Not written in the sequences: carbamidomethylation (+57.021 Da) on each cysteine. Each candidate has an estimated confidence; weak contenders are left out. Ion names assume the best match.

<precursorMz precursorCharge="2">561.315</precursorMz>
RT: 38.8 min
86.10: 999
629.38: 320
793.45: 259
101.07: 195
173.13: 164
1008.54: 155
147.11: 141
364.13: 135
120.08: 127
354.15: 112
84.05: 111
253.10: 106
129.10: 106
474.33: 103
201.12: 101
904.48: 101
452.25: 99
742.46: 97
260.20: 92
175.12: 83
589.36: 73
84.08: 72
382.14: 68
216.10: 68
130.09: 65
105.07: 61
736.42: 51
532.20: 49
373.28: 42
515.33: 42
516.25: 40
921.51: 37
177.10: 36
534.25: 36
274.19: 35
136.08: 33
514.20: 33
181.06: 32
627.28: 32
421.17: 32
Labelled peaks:
| m/z | ion |
|---|---|
| 147.11 | y1 +K |
| 260.20 | y2 +L |
| 373.28 | y3 +L |
| 474.33 | y4 +T |
| 589.36 | y5 +D |
| 736.42 | y6 +F |
| 793.45 | y7 +G |
| 921.51 | y8 +Q |
| 1008.54 | y9 +S |
| 201.12 | b2 +IS |
| 129.10 | y1-H2O |
| 130.09 | y1-NH3 |
| 904.48 | y8-NH3 |
| 452.25 | y8-H2O²⁺ |
| 516.25 | b5-NH3 |
| 173.13 | a2 |
| 216.10 | int SQ |
| 421.17 | int GFDT |
| 84.05 | imm Q-NH3 |
| 84.08 | imm K-NH3 |
| 86.10 | imm L/I |
| 101.07 | imm Q |
| 120.08 | imm F |
Best hit: ISQGFDTLLK, probability 0.99
Intensity explained: 71% | Order taken from the database: none

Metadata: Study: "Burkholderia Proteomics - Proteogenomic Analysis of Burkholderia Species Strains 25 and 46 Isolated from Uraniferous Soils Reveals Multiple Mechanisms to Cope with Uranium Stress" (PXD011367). Organism: Burkholderia sp. H5.7(2011). Protease for the digest: trypsin. The mass spectrometer used for acquisition was Q Exactive.